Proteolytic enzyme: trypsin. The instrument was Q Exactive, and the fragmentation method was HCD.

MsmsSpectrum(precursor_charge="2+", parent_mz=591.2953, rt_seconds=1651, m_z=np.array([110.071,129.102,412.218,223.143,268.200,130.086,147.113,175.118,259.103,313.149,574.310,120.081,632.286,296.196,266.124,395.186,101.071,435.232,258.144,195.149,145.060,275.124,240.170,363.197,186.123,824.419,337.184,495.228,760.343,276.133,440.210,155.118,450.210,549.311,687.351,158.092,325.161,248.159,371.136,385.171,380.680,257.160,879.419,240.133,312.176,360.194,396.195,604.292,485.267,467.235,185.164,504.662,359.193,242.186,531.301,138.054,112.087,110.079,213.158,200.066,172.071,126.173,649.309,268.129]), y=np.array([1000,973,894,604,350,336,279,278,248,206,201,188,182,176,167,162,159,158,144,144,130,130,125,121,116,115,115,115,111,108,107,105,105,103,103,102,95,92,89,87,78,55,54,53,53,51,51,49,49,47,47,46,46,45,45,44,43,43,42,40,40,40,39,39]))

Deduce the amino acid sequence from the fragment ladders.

The precursor has m/z 591.2953 and charge 2+, which gives a neutral mass of 1180.576 Da.

y series, read from the C-terminus, beginning at water plus a proton (19.018):
y1 147.113: +128.095 = K
y(n) 687.351: +540.238 = an unassigned stretch
y(n) 824.419: +137.068 = H
Remainder from the last y ion to MH+: 357.16 = an unassigned stretch

b ions in order from the N-terminus, measured from a proton (1.007):
b2 145.060: +144.053 = possibly G + S
b3 259.103: +114.043 = N
b5 495.228: +236.125 = possibly H + V
b6 632.286: +137.058 = H
b7 760.343: +128.057 = Q
From the final b ion to the full peptide (MH+, water subtracted): 403.23 = an unassigned stretch

Across the two ladders, b 259.103 to the complement of y 824.419: 99.07 = V
Across the two ladders, b 760.343 to the complement of y 147.113: 275.13 = possibly F + Q, or K + M(+15.99)

Putting the steps together: (144.053 Da)NVHHQ(275.13 Da)K. This is not a full sequence.

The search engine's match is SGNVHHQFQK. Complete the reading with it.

144.053 = SG (calculated 144.053)
275.13 = FQ (calculated 275.127)
Calculated mass 1180.574 Da; observed 1180.576 Da.

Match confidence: firm, 99%
Peak labels:
imm. H: 110.071
y1-H2O: 129.102
y1-NH3: 130.086
y1: 147.113
b3: 259.103
imm. F: 120.081
b6: 632.286
imm. Q: 101.071
y2-NH3: 258.144
b2: 145.060
y6: 824.419
b5: 495.228
b7: 760.343
y5: 687.351
b7^2+: 380.680
y2-H2O: 257.160
a6: 604.292
a5: 467.235